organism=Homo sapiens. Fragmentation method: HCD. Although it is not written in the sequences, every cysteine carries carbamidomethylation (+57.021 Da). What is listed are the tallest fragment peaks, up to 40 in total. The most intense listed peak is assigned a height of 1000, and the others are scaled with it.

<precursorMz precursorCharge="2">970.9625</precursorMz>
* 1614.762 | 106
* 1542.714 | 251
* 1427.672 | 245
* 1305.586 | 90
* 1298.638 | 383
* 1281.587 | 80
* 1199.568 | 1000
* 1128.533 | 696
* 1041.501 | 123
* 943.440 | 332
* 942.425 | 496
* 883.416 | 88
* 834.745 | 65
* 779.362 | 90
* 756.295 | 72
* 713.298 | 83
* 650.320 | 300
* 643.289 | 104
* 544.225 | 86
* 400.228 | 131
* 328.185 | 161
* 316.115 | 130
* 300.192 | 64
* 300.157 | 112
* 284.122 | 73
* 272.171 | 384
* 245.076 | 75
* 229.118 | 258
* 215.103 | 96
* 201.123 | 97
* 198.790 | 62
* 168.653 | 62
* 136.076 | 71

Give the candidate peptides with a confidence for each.
VDLADEVASVYQ[Deamidated]SYQPR
Confidence: 0.99

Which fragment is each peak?
136.076 immonium Y; 201.123 int(DL-CO); 215.103 b2+; 229.118 int(DL); 245.076 int(DE); 272.171 y2+; 300.192 a3+; 316.115 int(ADE); 328.185 b3+; 400.228 y3+; 643.289 b6+; 650.320 y5+; 779.362 y6+; 942.425 y7+; 1041.501 y8+; 1128.533 y9+; 1199.568 y10+; 1281.587 y11-NH3+; 1298.638 y11+; 1427.672 y12+; 1542.714 y13+

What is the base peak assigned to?
What appears at m/z 1199.568 is y10+, namely the last 10 residues (ASVYQSYQPR), charge 1+.